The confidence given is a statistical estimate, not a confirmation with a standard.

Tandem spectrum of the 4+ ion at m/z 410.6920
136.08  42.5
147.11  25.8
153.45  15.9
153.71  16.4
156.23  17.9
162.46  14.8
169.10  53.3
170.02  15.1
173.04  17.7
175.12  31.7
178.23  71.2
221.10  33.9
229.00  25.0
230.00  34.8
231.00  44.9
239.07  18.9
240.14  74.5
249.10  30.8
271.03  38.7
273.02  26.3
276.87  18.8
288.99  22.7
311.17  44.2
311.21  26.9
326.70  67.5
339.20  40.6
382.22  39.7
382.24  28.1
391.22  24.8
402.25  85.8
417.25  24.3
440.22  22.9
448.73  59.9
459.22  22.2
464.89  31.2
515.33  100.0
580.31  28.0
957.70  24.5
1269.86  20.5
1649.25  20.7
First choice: NDEHTFDEHINIR [99%]
Modified residues: none
Elemental formula: C69H102N22O25
Bond coverage: 6 of 12
Source protein: Uncharacterized protein (PBANKA_1142100, A0A509AT77)
Interpreted peaks:
515.33,y4
402.25,y3
326.70,y5^2+
448.73,y7^2+
382.22,y6-H2O^2+
175.12,y1
391.22,y6^2+
440.22,y7-NH3^2+

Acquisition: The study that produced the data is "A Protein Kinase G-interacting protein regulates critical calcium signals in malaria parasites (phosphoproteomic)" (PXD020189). Species sampled: Plasmodium berghei ANKA. Proteins were subjected to digestion with trypsin. Data were collected on Orbitrap Fusion Lumos.